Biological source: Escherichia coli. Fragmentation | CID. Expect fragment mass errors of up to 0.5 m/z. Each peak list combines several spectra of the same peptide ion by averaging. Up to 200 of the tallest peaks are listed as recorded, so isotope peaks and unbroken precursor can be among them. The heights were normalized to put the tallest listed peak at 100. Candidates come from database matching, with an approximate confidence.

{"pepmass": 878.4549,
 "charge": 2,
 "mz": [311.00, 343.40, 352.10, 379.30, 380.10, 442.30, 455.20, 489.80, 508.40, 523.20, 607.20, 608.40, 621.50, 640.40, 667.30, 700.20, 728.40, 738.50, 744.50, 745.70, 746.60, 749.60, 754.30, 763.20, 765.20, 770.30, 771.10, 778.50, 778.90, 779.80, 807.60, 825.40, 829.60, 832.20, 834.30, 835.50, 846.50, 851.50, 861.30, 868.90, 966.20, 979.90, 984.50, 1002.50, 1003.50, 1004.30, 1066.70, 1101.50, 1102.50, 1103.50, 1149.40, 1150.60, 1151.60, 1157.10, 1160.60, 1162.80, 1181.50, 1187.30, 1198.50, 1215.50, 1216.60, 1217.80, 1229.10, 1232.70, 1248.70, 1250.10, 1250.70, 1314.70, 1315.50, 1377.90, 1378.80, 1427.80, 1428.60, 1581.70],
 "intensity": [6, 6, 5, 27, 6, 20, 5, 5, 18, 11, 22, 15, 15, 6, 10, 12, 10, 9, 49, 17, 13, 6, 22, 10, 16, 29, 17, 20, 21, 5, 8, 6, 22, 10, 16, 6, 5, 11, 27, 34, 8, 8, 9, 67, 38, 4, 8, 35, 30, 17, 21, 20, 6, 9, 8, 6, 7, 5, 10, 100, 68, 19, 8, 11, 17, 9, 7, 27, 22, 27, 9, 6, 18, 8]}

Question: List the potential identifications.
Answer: VTQLVNVEEHVEGFR (confident)

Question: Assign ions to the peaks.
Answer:
| m/z | ion |
|---|---|
| 379.30 | y3 |
| 380.10 | y3+i |
| 442.30 | b4 |
| 508.40 | y4 |
| 523.20 | b5-H2O |
| 607.20 | y5 |
| 744.50 | y6 |
| 754.30 | b7 |
| 778.50 | y13(2+) |
| 984.50 | y8-H2O or a9 |
| 1002.50 | y8 |
| 1003.50 | y8+i |
| 1101.50 | y9 |
| 1102.50 | y9+i |
| 1198.50 | y10-NH3 |
| 1215.50 | y10 |
| 1216.60 | y10+i |
| 1248.70 | b11 |
| 1314.70 | y11 |
| 1315.50 | y11+i |
| 1377.90 | b12 |
| 1378.80 | b12+i |
| 1427.80 | y12 |
| 1581.70 | b14 |

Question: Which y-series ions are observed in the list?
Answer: y3, y4, y5, y6, y8, y9, y10, y11, y12 and y13.